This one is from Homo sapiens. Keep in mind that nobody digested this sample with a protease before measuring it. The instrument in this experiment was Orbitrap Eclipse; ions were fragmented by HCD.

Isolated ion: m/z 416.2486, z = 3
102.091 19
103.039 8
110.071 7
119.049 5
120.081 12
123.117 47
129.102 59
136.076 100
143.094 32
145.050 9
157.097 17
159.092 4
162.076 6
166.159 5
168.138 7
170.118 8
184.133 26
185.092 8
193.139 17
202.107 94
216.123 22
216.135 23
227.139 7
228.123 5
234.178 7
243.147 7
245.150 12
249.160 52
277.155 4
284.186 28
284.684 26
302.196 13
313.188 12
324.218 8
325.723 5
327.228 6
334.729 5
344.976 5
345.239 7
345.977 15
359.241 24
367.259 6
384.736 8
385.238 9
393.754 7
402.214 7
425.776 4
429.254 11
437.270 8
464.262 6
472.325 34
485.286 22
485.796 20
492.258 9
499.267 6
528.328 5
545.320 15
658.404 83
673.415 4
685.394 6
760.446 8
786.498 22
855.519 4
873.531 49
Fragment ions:
Y immonium 136.076
W immonium 159.092
a2 249.160
b2 277.155
internal PSK 313.188
y3 359.241
y6-NH3++ 385.238
y6++ 393.754
internal SKW 402.214
y7++ 437.270
y4 472.325
y8++ 485.796
internal PSKW 499.267
y5 658.404
y6 786.498
y7-H2O 855.519
y7 873.531
Match: IYPSKWIARL
Estimated probability: 99%
Elemental formula: C61H95N15O13 | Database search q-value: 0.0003 | Protein match: Tuberin (TSC2, P49815) | Organism: Homo sapiens | Precursor neutral mass: 1245.724 Da | Order taken from the database: I1-Y2, A8-L10